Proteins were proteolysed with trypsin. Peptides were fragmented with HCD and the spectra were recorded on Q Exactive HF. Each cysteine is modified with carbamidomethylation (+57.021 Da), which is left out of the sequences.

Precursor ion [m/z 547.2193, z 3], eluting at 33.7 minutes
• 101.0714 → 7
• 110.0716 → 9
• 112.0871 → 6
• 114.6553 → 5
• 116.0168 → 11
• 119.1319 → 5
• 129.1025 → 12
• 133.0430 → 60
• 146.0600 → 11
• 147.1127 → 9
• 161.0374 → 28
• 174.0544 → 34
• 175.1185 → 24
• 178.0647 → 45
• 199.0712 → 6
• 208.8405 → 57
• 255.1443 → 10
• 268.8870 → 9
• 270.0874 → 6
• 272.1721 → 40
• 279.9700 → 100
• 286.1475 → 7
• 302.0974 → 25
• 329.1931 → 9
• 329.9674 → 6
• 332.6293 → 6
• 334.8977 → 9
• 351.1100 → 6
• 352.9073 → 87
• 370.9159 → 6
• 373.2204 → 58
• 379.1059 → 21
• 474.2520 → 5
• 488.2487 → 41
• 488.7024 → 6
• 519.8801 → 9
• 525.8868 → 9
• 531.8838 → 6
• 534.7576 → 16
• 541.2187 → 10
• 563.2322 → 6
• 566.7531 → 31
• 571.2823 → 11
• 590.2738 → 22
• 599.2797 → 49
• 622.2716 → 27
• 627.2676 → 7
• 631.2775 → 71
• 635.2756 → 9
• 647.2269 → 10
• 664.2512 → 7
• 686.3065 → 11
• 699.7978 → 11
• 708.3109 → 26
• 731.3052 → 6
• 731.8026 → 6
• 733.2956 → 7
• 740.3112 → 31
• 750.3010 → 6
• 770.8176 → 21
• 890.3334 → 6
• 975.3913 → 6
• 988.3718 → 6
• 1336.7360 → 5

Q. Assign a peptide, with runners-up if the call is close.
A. {"CW(diox)ERPEDM(ox)DTPR": "90%"}

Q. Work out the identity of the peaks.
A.
| m/z | ion |
|---|---|
| 112.09 | R-NH3 immonium |
| 133.04 | a(1) |
| 175.12 | y(1) |
| 255.14 | y(2)-NH3 |
| 272.17 | y(2) |
| 332.63 | b(4) 2+ |
| 351.11 | a(2) |
| 373.22 | y(3) |
| 379.11 | b(2) |
| 488.25 | y(4) |
| 488.70 | y(8) 2+ |
| 525.89 | parent-CH4SO 3+ |
| 534.76 | y(9)-CH4SO 2+ |
| 541.22 | parent-H2O 3+ |
| 566.75 | y(9) 2+ |
| 571.28 | y(5)-CH4SO |
| 599.28 | y(10)-CH4SO 2+ |
| 622.27 | y(10)-H2O 2+ |
| 631.28 | y(10) 2+ |
| 635.28 | y(5) |
| 647.23 | b(4)-NH3 |
| 664.25 | b(4) |
| 686.31 | y(6)-CH4SO |
| 708.31 | y(11)-CH4SO 2+ |
| 731.31 | y(11)-H2O 2+ |
| 731.80 | y(11)-NH3 2+ |
| 733.30 | y(6)-NH3 |
| 740.31 | y(11) 2+ |
| 750.30 | y(6) |
| 890.33 | b(6) |

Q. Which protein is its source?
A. Endoglucanase 18 (At4g09740, Q9SZ90), residues 145 to 156 (other genes whose proteins hold it: 29).

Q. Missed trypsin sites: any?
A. No, none.

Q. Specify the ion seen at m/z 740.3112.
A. The identity of the m/z 740.3112 peak is y(11) 2+: the last 11 residues (WERPEDMDTPR), charge 2+.

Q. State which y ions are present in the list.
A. y1, y2, y3, y4, y5, y6, y8, y9, y10 and y11.